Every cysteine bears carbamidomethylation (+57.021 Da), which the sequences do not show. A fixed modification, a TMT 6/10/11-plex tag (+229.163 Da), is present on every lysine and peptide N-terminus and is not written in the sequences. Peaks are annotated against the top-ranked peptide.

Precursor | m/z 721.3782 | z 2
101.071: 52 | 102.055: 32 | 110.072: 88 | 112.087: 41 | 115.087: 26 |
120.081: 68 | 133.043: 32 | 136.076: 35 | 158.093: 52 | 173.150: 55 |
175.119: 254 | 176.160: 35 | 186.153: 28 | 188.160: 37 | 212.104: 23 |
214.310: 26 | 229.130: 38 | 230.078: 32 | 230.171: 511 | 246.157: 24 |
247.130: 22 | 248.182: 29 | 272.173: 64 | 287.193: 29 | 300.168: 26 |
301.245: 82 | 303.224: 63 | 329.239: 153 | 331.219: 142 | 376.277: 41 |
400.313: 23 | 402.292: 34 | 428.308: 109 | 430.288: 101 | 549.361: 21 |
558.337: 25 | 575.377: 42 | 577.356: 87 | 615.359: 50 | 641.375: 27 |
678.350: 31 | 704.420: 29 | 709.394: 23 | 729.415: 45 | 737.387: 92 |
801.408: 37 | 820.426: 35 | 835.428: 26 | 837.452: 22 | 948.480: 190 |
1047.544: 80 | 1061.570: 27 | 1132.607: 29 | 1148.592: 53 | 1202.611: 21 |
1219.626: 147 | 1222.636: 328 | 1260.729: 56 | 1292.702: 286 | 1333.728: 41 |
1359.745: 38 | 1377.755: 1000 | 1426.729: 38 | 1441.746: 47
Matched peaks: 175.12 = y1, 246.16 = y2, 558.34 = y5, 331.22 = b1, 430.29 = b2, 577.36 = b3, 737.39 = b4, 158.09 = y1-NH3, 229.13 = y2-NH3, 300.17 = y3-NH3, 641.38 = y6-CH4SO, 801.41 = y7-CH4SO, 948.48 = y8-CH4SO, 1047.54 = y9-CH4SO, 820.43 = b5-CH4SO, 1061.57 = b7-CH4SO, 1132.61 = b8-CH4SO, 303.22 = a1, 402.29 = a2, 549.36 = a3, 709.39 = a4, 1441.75 = prec, 101.07 = Q immonium, 112.09 = R-NH3 immonium, 120.08 = F immonium, 133.04 = C(cam) immonium, 230.17 = intact tag
ID: TVFCM[+15.9949]QLAAR
Estimated confidence: very strong, 99%
Backbone bonds with an ion: 7 of 9; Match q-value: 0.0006; Order taken from the database: Q6-A8

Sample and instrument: The origin of the sample is Homo sapiens. Conditions of this sample: strain: iPSC line with NKX2-1 GFP and SFTPC tdTomato reporters; material: iPSC-derived alveolar epithelial type 2 cells; genotype: doxycycline-inducible KRAS G12D in AAVS1; extract: whole proteome; tmt mix: doxycycline vs vehicle. Digestion: trypsin. Acquisition instrument: Q Exactive HF-X. Processing: isotope clusters collapsed and converted to charge 1; other peaks left as measured.